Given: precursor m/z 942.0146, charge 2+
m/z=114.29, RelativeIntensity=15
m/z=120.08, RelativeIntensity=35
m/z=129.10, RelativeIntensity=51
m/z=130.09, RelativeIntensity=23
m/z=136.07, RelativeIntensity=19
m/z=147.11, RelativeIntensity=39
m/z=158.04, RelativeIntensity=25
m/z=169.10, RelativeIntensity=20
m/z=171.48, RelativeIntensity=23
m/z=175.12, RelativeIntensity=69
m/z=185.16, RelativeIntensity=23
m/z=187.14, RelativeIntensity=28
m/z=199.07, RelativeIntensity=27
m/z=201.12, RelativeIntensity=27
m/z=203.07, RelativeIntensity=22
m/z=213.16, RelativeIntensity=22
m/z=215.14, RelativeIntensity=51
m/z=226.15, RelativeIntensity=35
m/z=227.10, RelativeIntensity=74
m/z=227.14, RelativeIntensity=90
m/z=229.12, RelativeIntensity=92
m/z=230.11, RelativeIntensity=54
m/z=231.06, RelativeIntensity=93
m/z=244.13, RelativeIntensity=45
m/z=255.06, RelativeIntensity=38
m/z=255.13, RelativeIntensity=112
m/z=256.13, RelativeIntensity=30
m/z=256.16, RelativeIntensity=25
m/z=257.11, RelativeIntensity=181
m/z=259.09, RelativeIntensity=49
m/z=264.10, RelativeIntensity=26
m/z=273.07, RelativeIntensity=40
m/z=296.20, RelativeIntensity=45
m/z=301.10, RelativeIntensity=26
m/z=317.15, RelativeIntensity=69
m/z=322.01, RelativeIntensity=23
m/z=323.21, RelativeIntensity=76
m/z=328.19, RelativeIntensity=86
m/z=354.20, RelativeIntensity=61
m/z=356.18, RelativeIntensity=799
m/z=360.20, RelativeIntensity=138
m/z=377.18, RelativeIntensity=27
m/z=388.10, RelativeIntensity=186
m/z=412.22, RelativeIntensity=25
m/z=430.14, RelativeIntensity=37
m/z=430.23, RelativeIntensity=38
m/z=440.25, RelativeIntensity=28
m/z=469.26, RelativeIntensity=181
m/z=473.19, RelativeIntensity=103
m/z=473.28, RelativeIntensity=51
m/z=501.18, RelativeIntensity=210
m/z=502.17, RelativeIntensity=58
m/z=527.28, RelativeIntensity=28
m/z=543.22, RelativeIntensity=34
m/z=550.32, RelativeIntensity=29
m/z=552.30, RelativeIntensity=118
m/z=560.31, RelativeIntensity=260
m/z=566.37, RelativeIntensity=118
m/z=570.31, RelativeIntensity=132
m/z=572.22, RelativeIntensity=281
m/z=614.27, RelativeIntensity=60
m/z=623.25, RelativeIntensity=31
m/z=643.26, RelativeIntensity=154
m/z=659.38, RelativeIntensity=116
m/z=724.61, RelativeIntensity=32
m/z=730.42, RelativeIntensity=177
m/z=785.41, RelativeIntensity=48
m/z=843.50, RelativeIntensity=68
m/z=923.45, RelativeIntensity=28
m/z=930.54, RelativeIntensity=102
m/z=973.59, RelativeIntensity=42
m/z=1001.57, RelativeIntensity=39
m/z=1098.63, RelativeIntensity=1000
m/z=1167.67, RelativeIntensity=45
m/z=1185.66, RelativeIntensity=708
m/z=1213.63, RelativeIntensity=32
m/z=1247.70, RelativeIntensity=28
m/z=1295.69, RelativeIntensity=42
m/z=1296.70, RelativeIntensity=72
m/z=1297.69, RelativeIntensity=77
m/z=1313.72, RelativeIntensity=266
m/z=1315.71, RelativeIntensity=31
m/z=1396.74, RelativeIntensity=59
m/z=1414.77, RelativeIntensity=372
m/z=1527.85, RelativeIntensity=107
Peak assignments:
y11+ 1098.63
b3+ 356.18
y12+ 1185.66
y14+ 1414.77
y13+ 1313.72
y5+ 560.31
b4+ 469.26
b2+ 257.11
y7+ 730.42
y3+ 360.20
b5+ 570.31
b5-H2O+ 552.30
y6+ 659.38
y15+ 1527.85
y9+ 930.54
a2+ 229.12
a3+ 328.19
y13-NH3+ 1296.70
internal TQS 317.15
y1+ 175.12
y8+ 843.50
y14-H2O+ 1396.74
internal TQ 230.11
internal LT 215.14
y4+ 473.28
b7+ 785.41
y13-H2O+ 1295.69
y10+ 1001.57
internal LTQS 430.23
internal PASLA 440.25
internal LT-CO 187.14
internal SL 201.12
internal IV-CO 185.16
internal IV 213.16
internal PA 169.10
What it could be:
1. (+27.99)-DIVLTQSPASLAVSLGQR - 0.85
2. anything else - 0.15
Chemical formula: C81H139N23O28; Neutral mass: 1882.015 Da; Residues whose order the peaks leave open: D1-I2, G16-Q17

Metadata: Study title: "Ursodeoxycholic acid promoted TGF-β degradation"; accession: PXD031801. Sample organism: Mus musculus. Enzyme: trypsin. Recorded with HCD fragmentation (instrument: Orbitrap Fusion Lumos).